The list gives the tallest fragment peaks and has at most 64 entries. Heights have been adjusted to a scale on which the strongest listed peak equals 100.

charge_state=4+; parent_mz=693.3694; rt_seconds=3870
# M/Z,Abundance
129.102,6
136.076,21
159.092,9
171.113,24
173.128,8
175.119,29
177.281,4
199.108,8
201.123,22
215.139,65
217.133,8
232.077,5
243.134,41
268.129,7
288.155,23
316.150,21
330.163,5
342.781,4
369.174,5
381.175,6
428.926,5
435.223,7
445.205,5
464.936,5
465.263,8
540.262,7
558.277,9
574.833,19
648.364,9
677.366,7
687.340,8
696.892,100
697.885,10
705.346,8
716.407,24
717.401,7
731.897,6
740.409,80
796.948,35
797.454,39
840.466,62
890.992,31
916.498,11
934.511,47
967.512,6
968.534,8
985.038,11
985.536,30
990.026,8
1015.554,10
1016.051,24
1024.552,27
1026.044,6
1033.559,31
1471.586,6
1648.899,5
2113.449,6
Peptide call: LESDLFPTSTSLSPFYLRPPSFLR (confident)
Modified residues: none
Precursor mass error: +3.9 ppm
Bond coverage: 15 of 23
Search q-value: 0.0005
Protein: Alpha-crystallin B chain (CRYAB, P02511)
Taxon: Homo sapiens
Observed mass: 2769.448 Da
Cleavage: one end was not made by the enzyme
Peak identities:
ion	m/z
y11(2+)	696.892
y12(2+)	740.409
a2	215.139
y14(2+)	840.466
y16(2+)	934.511
b2	243.134
y13(2+) iso1	797.454
y13(2+)	796.948
y15(2+)	890.992
y18(2+)	1033.559
y1	175.119
y18-18(2+)	1024.552
y6	716.407
int PT-28	171.113
int SLS	288.155
int SL	201.123
immonium Y	136.076
int SDL	316.150
y9(2+)	574.833
y17(2+)	985.038
b5	558.277
y10(2+)	648.364
int SL-28	173.128
int PT	199.108
b6-18	687.340
b6	705.346
b5-18	540.262
y12-17(2+)	731.897
y11(3+)	464.936
b3	330.163

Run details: The sample material stems from Homo sapiens. Sample conditions: material: lens fiber cells; extract: urea-insoluble fraction; lens region: outer nucleus. Protease used: trypsin. Spectra were acquired by HCD fragmentation; the instrument was Q Exactive.